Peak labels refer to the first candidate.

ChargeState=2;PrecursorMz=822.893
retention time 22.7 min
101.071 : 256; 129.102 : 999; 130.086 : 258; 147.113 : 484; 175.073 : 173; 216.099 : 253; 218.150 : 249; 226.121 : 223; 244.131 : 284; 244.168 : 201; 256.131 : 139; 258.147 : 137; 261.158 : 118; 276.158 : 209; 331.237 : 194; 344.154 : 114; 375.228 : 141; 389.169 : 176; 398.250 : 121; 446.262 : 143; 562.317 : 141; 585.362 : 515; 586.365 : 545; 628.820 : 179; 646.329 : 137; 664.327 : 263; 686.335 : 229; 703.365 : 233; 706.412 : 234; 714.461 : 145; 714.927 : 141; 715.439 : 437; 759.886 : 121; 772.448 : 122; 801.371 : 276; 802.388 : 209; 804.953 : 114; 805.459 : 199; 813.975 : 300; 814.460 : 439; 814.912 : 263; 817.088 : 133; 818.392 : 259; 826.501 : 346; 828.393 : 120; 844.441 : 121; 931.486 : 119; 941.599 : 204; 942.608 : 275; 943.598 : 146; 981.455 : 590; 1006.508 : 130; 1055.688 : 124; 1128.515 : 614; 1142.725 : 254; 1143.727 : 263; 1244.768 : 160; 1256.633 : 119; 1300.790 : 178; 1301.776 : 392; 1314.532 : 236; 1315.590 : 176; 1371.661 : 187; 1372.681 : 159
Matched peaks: 147.11: y(1), 218.15: y(2), 331.24: y(3), 446.26: y(4), 703.37: y(6), 818.39: y(7), 981.46: y(8), 1128.52: y(9), 1256.63: y(10), 628.82: y(10)^2, 1371.66: y(11), 686.34: y(11)^2, 175.07: b(2), 389.17: b(4), 664.33: b(6), 1314.53: b(11), 129.10: y(1)-18, 130.09: y(1)-17, 801.37: y(7)-17, 256.13: b(3)-18, 646.33: b(6)-18, 101.07: Imm-Q
Rank 1: SSVDKFYDQEDLAK
ID confidence: high, 99%
PTMs: none
Calculated monoisotopic mass: 1643.7679 Da
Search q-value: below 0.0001
Species: Cellulophaga lytica
Precursor neutral mass: 1643.771 Da

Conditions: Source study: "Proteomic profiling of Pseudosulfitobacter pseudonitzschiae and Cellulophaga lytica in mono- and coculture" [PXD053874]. Organisms in this study: Cellulophaga lytica and Pseudosulfitobacter pseudonitzschiae. The digestion used trypsin. Fragment spectra were generated by HCD and measured on Orbitrap Exploris 480.